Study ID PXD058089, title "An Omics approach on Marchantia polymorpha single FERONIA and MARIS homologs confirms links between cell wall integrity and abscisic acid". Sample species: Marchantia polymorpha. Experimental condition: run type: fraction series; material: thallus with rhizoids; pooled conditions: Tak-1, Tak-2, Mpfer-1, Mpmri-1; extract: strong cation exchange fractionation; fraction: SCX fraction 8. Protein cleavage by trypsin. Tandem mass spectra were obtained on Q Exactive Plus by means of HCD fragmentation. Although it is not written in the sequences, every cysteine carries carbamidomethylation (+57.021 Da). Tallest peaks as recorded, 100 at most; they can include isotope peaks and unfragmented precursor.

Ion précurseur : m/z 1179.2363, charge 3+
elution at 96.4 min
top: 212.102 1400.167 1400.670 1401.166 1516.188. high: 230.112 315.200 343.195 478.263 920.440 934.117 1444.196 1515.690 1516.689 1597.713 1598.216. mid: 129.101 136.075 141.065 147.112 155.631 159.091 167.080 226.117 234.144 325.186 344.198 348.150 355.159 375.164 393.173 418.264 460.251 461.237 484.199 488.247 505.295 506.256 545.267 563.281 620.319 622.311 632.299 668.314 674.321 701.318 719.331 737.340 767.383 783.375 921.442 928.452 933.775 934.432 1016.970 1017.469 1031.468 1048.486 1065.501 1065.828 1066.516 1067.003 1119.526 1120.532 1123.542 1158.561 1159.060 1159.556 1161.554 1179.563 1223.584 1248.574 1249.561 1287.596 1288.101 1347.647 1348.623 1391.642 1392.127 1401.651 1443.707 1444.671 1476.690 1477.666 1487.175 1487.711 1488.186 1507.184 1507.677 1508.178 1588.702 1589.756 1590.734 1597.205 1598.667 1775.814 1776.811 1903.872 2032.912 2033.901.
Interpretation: GTALYGSSPQEEALVEQWLEVEAQHYDSAISK
Confidence: 0.99
PTMs: none | Elemental formula: C156H235N39O55 | Precursor error: +2.3 ppm | Precursor neutral mass: 3534.687 Da | Order not fixed by the main ion series: G1-A3, P9-Q10, A13-L14, A29-I30
Matched peaks:
mz,ion
147.112,y1+
234.144,y2+
418.264,y4+
505.295,y5+
620.319,y6+
783.375,y7+
920.440,y8+
1048.486,y9+
1119.526,y10+
1248.574,y11+
1347.647,y12+
674.321,y12++
1476.690,y13+
1589.756,y14+
1775.814,y15+
1903.872,y16+
2032.912,y17+
1016.970,y17++
1066.516,y18++
1158.561,y20++
1287.596,y22++
1400.167,y24++
1443.707,y25++
1487.175,y26++
1515.690,y27++
230.112,b3+
343.195,b4+
506.256,b5+
563.281,b6+
737.340,b8+
1516.188,b27++
129.101,y1-H2O+
1031.468,y9-NH3+
1391.642,y24-NH3++
141.065,b2-H2O+
212.102,b3-H2O+
325.186,b4-H2O+
488.247,b5-H2O+
545.267,b6-H2O+
632.299,b7-H2O+
719.331,b8-H2O+
1507.184,b27-H2O++
315.200,a4+
478.263,a5+
226.117,internal PQ
355.159,internal PQE
484.199,internal PQEE
668.314,internal PQEEAL
136.075,immonium Y
159.091,immonium W
344.198,b4+ 13C
921.442,y8+ 13C
1017.469,y17++ 13C
1120.532,y10+ 13C
1159.060,y20++ 13C
1159.556,y20++ 13C2
1288.101,y22++ 13C
1400.670,y24++ 13C
1401.166,y24++ 13C2
1507.677,b27-H2O++ 13C
1508.178,b27-H2O++ 13C2
1516.689,b27++ 13C
1776.811,y15+ 13C
2033.901,y17+ 13C